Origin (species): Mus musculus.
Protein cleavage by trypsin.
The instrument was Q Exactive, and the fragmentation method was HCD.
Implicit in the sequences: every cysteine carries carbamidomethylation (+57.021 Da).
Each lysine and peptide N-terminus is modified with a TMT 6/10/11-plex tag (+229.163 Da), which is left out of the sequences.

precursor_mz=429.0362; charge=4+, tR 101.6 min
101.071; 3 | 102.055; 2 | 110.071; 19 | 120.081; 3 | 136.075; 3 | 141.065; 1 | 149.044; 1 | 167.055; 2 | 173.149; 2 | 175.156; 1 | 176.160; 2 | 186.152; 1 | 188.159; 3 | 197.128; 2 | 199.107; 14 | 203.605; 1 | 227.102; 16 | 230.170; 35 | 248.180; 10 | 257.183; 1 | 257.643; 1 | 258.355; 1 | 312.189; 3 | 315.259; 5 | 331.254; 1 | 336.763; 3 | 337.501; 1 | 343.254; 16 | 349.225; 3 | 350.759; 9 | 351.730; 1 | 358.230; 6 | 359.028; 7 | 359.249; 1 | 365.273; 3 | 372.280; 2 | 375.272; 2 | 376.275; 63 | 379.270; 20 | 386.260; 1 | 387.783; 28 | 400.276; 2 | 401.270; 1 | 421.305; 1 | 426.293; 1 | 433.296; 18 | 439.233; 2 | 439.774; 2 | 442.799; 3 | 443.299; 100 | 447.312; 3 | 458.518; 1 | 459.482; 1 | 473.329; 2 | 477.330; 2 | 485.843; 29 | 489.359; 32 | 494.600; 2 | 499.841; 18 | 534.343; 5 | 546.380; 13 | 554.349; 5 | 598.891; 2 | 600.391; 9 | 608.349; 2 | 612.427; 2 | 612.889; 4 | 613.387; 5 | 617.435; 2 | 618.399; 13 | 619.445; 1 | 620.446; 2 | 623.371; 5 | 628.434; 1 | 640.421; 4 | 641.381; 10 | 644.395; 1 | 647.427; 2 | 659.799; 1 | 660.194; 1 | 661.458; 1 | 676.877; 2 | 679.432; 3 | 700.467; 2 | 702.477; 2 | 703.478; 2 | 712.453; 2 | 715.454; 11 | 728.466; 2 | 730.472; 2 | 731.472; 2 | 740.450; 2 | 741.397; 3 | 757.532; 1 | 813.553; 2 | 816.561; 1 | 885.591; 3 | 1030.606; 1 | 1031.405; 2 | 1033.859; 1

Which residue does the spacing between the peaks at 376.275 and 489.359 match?
Subtraction gives 113.084, which matches the residue mass of leucine or isoleucine (L/I) (113.084).

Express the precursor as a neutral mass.
Take the m/z, subtract 1.00728, multiply what remains by 4, and you get 1712.116 Da.

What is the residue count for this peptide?
9 amino acid residues.

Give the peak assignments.
y1 +K: 376.275
y2 +I: 489.359
y3 +E: 618.399
y4 +P: 715.454
y4 2+: 358.230
b1 +L: 343.254
b2 2+ +K: 350.759
b3 +G: 757.532
b3 2+: 379.270
b4 +Q: 885.591
b4 2+: 443.299
b5 2+ +I: 499.841
b7 2+ +PE: 612.889
y1-NH3: 359.249
y3-H2O: 600.391
y4-H2O 2+: 349.225
a1: 315.259
internal-PE-CO: 199.107
internal-PE: 227.102
imm. Q: 101.071
imm. E: 102.055
intact tag: 230.170
b7 2+ isotope: 613.387

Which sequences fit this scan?
LKGQIPEIK (99%)
Probably co-isolated: LPNSVLGK (3+), giving y2 433.296, y3 546.380, b3 554.349, b4 641.381, b5 740.450